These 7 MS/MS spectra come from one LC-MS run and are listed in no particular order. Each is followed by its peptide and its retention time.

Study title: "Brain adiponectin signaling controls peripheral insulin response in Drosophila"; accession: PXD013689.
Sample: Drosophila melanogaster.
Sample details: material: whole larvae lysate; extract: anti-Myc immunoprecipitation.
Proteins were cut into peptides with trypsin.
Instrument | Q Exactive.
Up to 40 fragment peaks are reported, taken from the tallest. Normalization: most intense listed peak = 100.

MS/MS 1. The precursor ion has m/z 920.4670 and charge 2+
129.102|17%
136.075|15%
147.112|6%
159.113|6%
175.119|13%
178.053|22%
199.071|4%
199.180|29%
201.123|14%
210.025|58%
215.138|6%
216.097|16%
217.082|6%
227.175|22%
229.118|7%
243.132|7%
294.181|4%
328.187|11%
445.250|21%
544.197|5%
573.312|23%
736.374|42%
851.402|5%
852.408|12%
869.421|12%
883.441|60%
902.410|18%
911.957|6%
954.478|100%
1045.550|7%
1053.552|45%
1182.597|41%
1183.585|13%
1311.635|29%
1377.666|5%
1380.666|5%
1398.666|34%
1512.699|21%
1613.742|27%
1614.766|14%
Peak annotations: {"Imm-Y": 136.075, "y1": 175.119, "int SE-H2O": 199.071, "a2": 199.180, "int EV-CO": 201.123, "int IT": 215.138, "int TN": 216.097, "int SE": 217.082, "b2": 227.175, "int EV": 229.118, "y4": 445.250, "y5": 573.312, "y6": 736.374, "b8-NH3": 869.421, "y7": 883.441, "p-NH3^2": 911.957, "y8": 954.478, "y9": 1053.552, "y10": 1182.597, "y11": 1311.635, "b12-H2O": 1377.666, "y12-H2O": 1380.666, "y12": 1398.666, "y13": 1512.699, "y14": 1613.742}
Shortlist:
#1 LITNSEEVAFYQGNVR, near certain, 99%
RT: 107.6 min

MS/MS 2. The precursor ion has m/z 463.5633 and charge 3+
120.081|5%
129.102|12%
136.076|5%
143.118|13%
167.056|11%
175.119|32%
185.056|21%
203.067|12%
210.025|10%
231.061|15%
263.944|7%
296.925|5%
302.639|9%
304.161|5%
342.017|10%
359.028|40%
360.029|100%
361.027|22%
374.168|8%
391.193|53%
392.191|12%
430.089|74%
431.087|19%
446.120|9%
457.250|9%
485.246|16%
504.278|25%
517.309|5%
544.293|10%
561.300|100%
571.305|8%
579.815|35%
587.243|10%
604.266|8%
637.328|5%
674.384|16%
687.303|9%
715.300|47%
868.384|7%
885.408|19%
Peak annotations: {"y1": 175.119, "a2": 203.067, "b2": 231.061, "y2": 304.161, "y3-NH3": 374.168, "y3": 391.193, "int AREQ": 485.246, "y4": 504.278, "y9^2": 544.293, "y5": 561.300, "y10-NH3^2": 571.305, "y10^2": 579.815, "b5": 587.243, "y11^2": 637.328, "y6": 674.384, "a6": 687.303, "b6": 715.300, "b8-NH3": 868.384, "b8": 885.408}
Shortlist:
#1 DDAREQLGISER, near certain, 99%
RT: 61.7 min

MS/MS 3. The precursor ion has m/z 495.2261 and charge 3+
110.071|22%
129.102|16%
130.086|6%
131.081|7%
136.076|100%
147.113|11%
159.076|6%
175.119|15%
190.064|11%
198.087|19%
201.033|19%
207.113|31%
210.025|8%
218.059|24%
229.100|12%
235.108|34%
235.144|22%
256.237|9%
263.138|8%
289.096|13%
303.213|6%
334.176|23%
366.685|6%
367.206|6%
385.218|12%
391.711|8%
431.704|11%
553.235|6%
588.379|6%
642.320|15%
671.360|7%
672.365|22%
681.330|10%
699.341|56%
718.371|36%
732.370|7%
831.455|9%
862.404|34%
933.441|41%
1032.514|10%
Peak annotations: {"Imm-H": 110.071, "y1-H2O": 129.102, "y1-NH3": 130.086, "Imm-Y": 136.076, "y1": 147.113, "a2": 190.064, "int AY-CO": 207.113, "b2": 218.059, "int AY": 235.108, "int YV-CO": 235.144, "int YV": 263.138, "b3": 289.096, "int AYV": 334.176, "y3-H2O": 367.206, "y3": 385.218, "y8^2": 431.704, "y6": 642.320, "y7-H2O": 681.330, "y7": 699.341, "y8": 862.404, "y9": 933.441, "y10": 1032.514}
Shortlist:
#1 GC[+57.0215]AYVAYGGAEHTK, near certain, 99%
RT: 51.9 min

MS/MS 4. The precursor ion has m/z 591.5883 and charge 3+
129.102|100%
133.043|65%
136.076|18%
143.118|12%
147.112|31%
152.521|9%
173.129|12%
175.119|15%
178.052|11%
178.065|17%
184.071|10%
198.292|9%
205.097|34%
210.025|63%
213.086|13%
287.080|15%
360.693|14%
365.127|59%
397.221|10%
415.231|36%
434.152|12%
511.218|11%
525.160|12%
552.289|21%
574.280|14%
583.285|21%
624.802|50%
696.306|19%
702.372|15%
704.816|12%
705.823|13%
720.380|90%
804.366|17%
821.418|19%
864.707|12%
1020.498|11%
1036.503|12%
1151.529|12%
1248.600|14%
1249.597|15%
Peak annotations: {"y1-H2O": 129.102, "Imm-C(cam)": 133.043, "y1": 147.112, "b2": 205.097, "int PD": 213.086, "y7^2": 360.693, "b3": 365.127, "y4-H2O": 397.221, "y4": 415.231, "b4": 525.160, "y5": 552.289, "y12^2": 624.802, "y13-NH3^2": 696.306, "y13^2": 704.816, "y7": 720.380, "y8": 821.418, "y10": 1036.503, "y11": 1151.529, "y12": 1248.600, "y12 isotope": 1249.597}
Shortlist:
#1 FGC[+57.0215]C[+57.0215]PDSQTPAHGPNK, near certain, 99%
RT: 47.0 min

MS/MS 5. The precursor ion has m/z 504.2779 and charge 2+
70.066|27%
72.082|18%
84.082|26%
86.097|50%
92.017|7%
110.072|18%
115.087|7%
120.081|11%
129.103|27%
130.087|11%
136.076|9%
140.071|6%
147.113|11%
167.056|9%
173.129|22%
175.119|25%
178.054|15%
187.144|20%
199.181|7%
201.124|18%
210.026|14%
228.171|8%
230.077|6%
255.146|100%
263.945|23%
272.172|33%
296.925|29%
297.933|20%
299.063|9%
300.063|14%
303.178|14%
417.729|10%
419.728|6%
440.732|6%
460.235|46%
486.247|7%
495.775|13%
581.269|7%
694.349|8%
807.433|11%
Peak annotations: {"Imm-L/I": 86.097, "Imm-Y": 136.076, "a2": 173.129, "y1": 175.119, "b2": 201.124, "y2": 303.178, "y4": 581.269, "y5": 694.349, "y6": 807.433}
Shortlist:
#1 SIILYDQR, near certain, 99%
RT: 80.2 min

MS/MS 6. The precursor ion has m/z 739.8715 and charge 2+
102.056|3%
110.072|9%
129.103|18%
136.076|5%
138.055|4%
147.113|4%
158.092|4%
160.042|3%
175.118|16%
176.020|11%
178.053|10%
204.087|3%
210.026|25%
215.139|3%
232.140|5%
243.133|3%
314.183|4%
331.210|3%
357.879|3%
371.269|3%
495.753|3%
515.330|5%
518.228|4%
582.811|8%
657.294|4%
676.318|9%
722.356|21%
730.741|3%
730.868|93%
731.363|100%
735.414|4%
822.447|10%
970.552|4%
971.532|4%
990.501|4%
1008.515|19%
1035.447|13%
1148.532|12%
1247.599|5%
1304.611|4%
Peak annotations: {"Imm-E": 102.056, "Imm-Y": 136.076, "a2": 158.092, "y1": 175.118, "y2": 232.140, "y3-NH3": 314.183, "y3": 331.210, "y10-H2O^2": 495.753, "y5": 515.330, "b10^2": 518.228, "y11^2": 582.811, "b6": 657.294, "p-H2O^2": 730.868, "p-NH3^2": 731.363, "y7": 735.414, "y8": 822.447, "y10-H2O": 990.501, "y10": 1008.515, "b10": 1035.447, "b11": 1148.532, "b12": 1247.599, "b13": 1304.611}
Shortlist:
#1 QGERGESGYAIVGR, near certain, 99%
RT: 59.6 min

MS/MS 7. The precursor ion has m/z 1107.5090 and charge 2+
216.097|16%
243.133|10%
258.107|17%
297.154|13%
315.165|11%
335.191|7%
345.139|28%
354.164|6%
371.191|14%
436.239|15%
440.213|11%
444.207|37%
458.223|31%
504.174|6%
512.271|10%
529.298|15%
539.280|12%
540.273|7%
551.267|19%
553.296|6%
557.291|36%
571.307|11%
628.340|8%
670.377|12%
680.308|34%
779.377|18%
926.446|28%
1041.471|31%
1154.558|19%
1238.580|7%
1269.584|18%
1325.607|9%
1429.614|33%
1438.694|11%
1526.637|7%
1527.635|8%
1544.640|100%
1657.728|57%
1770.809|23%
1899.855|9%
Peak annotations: {"int SQ": 216.097, "int EL": 243.133, "int QE": 258.107, "b3-H2O": 297.154, "b3": 315.165, "y3": 335.191, "int SQE": 345.139, "int QEL": 371.191, "y4": 436.239, "b4": 444.207, "int SQEL": 458.223, "int IDC[+57.0215]D": 504.174, "a5": 529.298, "b5-H2O": 539.280, "y5": 551.267, "b5": 557.291, "b6": 670.377, "y6": 680.308, "y7": 779.377, "y8": 926.446, "y9": 1041.471, "y10": 1154.558, "y11": 1269.584, "y12": 1429.614, "y13-H2O": 1526.637, "y13-H2O isotope": 1527.635, "y13": 1544.640, "y14": 1657.728, "y15": 1770.809, "y16": 1899.855}
Shortlist:
#1 VSQELIDC[+57.0215]DIDFVEDTTSK, near certain, 99%
RT: 133.6 min